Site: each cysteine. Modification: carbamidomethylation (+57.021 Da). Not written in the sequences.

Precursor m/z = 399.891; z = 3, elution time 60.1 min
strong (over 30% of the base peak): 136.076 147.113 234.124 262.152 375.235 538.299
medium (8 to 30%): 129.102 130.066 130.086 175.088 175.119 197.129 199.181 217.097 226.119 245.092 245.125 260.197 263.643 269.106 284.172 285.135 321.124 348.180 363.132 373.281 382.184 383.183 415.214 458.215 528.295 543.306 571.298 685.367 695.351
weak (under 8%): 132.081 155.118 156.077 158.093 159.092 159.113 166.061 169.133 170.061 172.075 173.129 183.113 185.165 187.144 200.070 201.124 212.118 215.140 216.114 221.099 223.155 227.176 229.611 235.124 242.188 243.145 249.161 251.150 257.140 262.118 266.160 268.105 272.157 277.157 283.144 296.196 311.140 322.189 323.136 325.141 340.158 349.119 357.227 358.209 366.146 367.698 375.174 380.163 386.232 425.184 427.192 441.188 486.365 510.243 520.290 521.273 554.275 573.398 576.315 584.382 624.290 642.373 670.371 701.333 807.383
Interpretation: WRDIVLMHK
P(correct): 99%
Other candidates: none close
Modifications: none | Elemental formula: C55H88N16O12S | Calculated mass: 1196.6488 Da | Cleavages seen: 6 of 8
Ion assignments:
129.102	y1-H2O
130.086	y1-NH3
147.113	y1
159.092	immonium W
221.099	b3-NH3 2+
229.611	b3 2+
266.160	y2-H2O
284.172	y2
415.214	y3
441.188	b3-NH3
458.215	b3
528.295	y4
543.306	a4
554.275	b4-NH3
571.298	b4
642.373	a5
670.371	b5

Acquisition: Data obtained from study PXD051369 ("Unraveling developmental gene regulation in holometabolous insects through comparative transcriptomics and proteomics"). The sample was taken from Bombyx mori. Sample details: material: whole animal; time: egg, freshly laid (white); stage: egg. The protease here was trypsin. Instrument used: Orbitrap Exploris 480. Fragmentation used: HCD.